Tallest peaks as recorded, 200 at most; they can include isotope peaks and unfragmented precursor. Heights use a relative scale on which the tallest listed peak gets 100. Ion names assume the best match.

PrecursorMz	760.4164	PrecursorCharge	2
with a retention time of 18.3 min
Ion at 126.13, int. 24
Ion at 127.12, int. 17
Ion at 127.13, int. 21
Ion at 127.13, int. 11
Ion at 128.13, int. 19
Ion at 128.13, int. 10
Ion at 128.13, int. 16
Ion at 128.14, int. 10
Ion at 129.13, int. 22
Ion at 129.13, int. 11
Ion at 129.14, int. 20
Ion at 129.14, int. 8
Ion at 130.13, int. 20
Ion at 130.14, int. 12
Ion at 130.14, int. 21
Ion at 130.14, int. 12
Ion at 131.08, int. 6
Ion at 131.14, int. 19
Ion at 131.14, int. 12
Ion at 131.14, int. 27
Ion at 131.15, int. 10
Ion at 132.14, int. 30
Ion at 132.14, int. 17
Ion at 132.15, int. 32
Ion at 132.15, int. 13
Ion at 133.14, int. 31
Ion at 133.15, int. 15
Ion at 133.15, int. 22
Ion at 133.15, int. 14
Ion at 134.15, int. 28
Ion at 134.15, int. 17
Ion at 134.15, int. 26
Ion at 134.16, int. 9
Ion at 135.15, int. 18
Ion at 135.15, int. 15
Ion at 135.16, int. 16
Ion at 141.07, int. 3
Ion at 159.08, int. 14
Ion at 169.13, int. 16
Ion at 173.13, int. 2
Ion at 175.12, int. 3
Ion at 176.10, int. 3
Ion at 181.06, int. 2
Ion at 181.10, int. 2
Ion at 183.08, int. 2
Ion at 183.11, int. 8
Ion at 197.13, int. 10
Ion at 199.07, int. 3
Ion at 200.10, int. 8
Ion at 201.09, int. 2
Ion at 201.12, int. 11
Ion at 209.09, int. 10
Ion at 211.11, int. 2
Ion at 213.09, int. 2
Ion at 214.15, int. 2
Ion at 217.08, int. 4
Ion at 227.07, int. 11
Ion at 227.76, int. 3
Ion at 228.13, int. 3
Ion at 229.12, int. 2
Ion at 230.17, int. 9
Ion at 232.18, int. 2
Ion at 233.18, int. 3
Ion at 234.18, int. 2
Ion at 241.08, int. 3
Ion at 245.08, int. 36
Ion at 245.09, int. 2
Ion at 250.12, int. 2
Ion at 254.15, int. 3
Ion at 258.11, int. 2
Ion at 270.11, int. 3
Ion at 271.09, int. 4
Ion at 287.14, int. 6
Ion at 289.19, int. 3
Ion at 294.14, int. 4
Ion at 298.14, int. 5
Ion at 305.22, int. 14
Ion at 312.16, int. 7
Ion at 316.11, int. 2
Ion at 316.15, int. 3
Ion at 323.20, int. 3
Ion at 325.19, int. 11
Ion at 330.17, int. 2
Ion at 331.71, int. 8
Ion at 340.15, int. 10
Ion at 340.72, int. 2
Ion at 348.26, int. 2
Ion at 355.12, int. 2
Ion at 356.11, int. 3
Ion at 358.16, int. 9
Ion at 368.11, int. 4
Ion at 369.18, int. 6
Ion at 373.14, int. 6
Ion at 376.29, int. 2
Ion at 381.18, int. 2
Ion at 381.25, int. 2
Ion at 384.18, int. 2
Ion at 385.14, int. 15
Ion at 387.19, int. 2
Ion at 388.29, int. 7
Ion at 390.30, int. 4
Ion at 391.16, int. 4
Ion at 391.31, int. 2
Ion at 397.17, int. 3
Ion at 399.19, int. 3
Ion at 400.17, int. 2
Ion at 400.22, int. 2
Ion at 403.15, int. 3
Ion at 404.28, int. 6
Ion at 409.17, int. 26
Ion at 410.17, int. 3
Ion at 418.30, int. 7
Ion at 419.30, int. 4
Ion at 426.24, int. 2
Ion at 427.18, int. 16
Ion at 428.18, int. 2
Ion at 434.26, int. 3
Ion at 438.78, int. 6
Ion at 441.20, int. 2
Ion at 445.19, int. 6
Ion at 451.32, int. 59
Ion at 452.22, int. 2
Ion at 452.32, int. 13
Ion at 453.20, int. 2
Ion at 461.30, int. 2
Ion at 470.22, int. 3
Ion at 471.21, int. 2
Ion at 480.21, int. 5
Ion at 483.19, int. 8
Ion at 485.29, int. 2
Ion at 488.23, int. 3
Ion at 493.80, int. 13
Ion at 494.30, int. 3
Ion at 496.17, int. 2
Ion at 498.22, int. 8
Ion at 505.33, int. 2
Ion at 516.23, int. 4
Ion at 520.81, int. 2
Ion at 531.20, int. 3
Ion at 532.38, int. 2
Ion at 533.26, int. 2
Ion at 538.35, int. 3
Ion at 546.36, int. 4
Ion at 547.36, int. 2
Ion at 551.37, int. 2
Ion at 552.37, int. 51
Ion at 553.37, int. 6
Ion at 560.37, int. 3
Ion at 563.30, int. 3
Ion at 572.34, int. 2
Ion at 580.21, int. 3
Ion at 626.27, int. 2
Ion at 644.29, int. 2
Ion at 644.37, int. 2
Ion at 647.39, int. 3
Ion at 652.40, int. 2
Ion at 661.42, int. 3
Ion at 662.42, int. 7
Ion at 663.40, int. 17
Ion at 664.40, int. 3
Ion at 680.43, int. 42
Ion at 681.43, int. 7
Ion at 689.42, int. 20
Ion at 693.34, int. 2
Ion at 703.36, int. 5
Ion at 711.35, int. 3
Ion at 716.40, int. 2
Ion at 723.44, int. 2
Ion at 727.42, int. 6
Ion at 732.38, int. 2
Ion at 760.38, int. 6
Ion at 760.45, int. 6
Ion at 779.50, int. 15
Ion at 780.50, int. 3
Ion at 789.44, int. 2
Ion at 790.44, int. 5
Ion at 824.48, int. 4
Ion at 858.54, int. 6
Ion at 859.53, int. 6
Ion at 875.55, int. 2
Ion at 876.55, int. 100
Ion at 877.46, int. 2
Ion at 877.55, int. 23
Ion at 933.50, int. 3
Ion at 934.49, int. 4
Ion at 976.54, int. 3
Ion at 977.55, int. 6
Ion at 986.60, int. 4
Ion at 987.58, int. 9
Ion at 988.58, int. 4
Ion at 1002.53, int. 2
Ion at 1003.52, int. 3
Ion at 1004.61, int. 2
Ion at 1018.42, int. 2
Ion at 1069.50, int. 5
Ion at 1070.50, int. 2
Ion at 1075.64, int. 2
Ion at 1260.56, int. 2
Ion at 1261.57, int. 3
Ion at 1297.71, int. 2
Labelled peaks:
* 451.32 = y1+
* 552.37 = y2+
* 680.43 = y3+
* 779.50 = y4+
* 876.55 = y5+
* 438.78 = y5++
* 1004.61 = y6+
* 1075.64 = y7+
* 245.08 = b2+
* 358.16 = b3+
* 445.19 = b4+
* 516.23 = b5+
* 644.29 = b6+
* 662.42 = y3-H2O+
* 663.40 = y3-NH3+
* 858.54 = y5-H2O+
* 859.53 = y5-NH3+
* 986.60 = y6-H2O+
* 987.58 = y6-NH3+
* 493.80 = y6-H2O++
* 227.07 = b2-H2O+
* 340.15 = b3-H2O+
* 427.18 = b4-H2O+
* 498.22 = b5-H2O+
* 626.27 = b6-H2O+
* 217.08 = a2+
* 330.17 = a3+
* 488.23 = a5+
* 131.08 = int(SA-CO)
* 141.07 = int(SA-H2O)
* 159.08 = int(SA)
* 169.13 = int(PV-CO)
* 173.13 = int(LS-CO)
* 183.11 = int(LS-H2O)
* 197.13 = int(PV)
* 200.10 = int(AQ)
* 201.12 = int(LS)
* 228.13 = int(VQ)
* 229.12 = int(DL)
* 287.14 = int(SAQ)
* 298.14 = int(DLS-H2O)
* 316.15 = int(DLS)
* 325.19 = int(QPV)
* 387.19 = int(DLSA)
* 400.22 = int(LSAQ)
* 426.24 = int(PVQT)
* 305.22 = tag ion
* 126.13 = tag reporter
* 127.12 = tag reporter
* 127.13 = tag reporter
* 127.13 = tag reporter
* 128.13 = tag reporter
* 128.13 = tag reporter
* 128.13 = tag reporter
* 128.14 = tag reporter
* 129.13 = tag reporter
* 129.13 = tag reporter
* 129.14 = tag reporter
* 129.14 = tag reporter
* 130.13 = tag reporter
* 130.14 = tag reporter
* 130.14 = tag reporter
* 130.14 = tag reporter
* 131.14 = tag reporter
* 131.14 = tag reporter
* 131.14 = tag reporter
* 131.15 = tag reporter
* 132.14 = tag reporter
* 132.14 = tag reporter
* 132.15 = tag reporter
* 132.15 = tag reporter
* 133.14 = tag reporter
* 133.15 = tag reporter
* 133.15 = tag reporter
* 133.15 = tag reporter
* 134.15 = tag reporter
* 134.15 = tag reporter
* 134.15 = tag reporter
* 134.16 = tag reporter
* 135.15 = tag reporter
* 135.15 = tag reporter
* 135.16 = tag reporter
* 428.18 = b4-H2O+ isotope
* 452.32 = y1+ isotope
* 494.30 = y6-H2O++ isotope
* 553.37 = y2+ isotope
* 664.40 = y3-NH3+ isotope
* 681.43 = y3+ isotope
* 780.50 = y4+ isotope
* 877.55 = y5+ isotope
* 988.58 = y6-NH3+ isotope
Leading candidate: EDLSAQPVQTK[TMTpro]
Estimated probability: 0.99
Close rivals: none in contention
Modifications: a TMTpro tag on K11
Molecular formula: C59[13C]7H111N15[15N]2O23
Calculated mass: 1518.8214 Da
Bond coverage: 9 of 10
Source protein: Tight junction protein 1 (TJP1, Q07157)
Measured neutral mass: 1518.818 Da
Residues the ladder does not order: E1-D2

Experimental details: This one is from Homo sapiens. Conditions of this sample: material: cells. The peptides come from proteins digested with trypsin. Fragmentation used: HCD.